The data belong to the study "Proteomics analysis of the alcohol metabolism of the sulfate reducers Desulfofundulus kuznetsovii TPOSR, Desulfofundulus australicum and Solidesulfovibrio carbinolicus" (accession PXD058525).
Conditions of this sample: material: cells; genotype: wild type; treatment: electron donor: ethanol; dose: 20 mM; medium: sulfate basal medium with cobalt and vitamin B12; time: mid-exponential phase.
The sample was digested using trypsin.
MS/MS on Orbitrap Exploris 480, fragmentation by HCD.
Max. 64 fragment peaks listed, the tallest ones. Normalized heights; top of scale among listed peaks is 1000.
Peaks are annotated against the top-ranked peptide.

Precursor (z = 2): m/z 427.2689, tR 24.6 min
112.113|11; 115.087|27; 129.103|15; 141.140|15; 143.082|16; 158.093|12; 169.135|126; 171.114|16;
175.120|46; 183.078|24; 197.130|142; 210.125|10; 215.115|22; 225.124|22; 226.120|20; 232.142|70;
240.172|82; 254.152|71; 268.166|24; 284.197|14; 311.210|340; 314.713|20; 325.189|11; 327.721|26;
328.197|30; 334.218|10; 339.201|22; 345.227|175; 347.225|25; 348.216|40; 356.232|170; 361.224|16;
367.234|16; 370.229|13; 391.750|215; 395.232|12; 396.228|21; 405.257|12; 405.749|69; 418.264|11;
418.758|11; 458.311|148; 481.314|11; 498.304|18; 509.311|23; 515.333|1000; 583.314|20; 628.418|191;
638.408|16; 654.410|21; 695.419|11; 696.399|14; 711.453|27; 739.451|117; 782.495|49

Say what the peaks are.
  175.12 y(1) +R
  232.14 y(2) +G
  345.23 y(3) +L
  458.31 y(4) +I
  515.33 y(5) +G
  628.42 y(6) +L
  314.71 y(6)^2
  711.45 y(7) +T(-h2o)
  356.23 y(7)^2
  782.50 y(8) +A
  391.75 y(8)^2
  143.08 b(2) +AA
  226.12 b(3) +T(-h2o)
  339.20 b(4) +L
  396.23 b(5) +G
  509.31 b(6) +I
  158.09 y(1)-NH3
  215.12 y(2)-NH3
  328.20 y(3)-NH3
  498.30 y(5)-NH3
  347.23 y(7)-H2O^2
  115.09 a(2)
  311.21 a(4)
  481.31 a(6)
  418.26 p-H2O^2
  418.76 p-NH3^2
  169.14 internal T(-h2o)L-CO
  171.11 internal LG
  197.13 internal T(-h2o)L
  254.15 internal T(-h2o)LG
  268.17 internal AT(-h2o)L
  284.20 internal LGI
  325.19 internal AT(-h2o)LG
  367.23 internal T(-h2o)LGI

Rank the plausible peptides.
#1 AAT(-h2o)LGILGR (0.90)

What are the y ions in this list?
y1, y2, y3, y4, y5, y6, y7 and y8.

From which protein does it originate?
Large ribosomal subunit protein uL3 (rplC, A0A4P6HMJ8, Solidesulfovibrio carbinolicus), residues 2 to 10.